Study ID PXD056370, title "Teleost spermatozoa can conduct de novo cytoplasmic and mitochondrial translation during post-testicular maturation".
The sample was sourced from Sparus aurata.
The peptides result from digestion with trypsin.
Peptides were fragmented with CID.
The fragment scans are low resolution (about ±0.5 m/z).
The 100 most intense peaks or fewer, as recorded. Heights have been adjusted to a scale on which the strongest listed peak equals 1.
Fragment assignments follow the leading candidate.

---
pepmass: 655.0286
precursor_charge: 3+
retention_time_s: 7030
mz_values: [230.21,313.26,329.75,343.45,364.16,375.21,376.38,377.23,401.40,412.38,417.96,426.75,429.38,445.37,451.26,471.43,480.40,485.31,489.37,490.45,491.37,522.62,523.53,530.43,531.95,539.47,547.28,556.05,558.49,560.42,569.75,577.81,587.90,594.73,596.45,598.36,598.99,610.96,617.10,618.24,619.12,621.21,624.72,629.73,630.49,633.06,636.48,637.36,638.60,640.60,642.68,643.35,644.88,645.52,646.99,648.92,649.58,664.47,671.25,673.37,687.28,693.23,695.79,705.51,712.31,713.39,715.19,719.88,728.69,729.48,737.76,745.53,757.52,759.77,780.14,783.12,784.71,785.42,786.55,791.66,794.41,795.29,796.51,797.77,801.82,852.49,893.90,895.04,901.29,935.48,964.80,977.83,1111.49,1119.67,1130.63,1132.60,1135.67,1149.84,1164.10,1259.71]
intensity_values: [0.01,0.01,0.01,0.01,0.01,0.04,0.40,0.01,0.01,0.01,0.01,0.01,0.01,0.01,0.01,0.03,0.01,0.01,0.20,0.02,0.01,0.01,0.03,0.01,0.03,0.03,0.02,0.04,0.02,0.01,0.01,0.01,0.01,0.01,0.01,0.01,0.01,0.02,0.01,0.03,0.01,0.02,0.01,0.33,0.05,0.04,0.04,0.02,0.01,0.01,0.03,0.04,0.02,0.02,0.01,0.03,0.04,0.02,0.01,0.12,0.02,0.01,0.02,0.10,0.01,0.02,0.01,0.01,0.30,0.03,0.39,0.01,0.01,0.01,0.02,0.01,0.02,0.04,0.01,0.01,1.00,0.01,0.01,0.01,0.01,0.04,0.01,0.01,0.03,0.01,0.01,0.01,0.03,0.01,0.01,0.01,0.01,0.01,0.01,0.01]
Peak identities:
376.38	y1+
377.23	y1+ isotope
471.43	y2-H2O+
489.37	y2+
490.45	y2+ isotope
531.95	y7++
547.28	b9-H2O++
618.24	y3+
619.12	y3+ isotope
629.73	b10++
673.37	b11++
705.51	y4+
728.69	b12-H2O++
737.76	b12++
785.42	b13-H2O++
794.41	b13++
852.49	y5+
901.29	b7+
1111.49	b9+
Best match: (+229.16)-VEPSDSGPLFSELK(+229.16), probability 0.99
Chemical formula: C83[13C]8H145N17[15N]2O28
Bonds covered: 6 of 13
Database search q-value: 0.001
Stretches of unproven order: V1-G7, P8-L9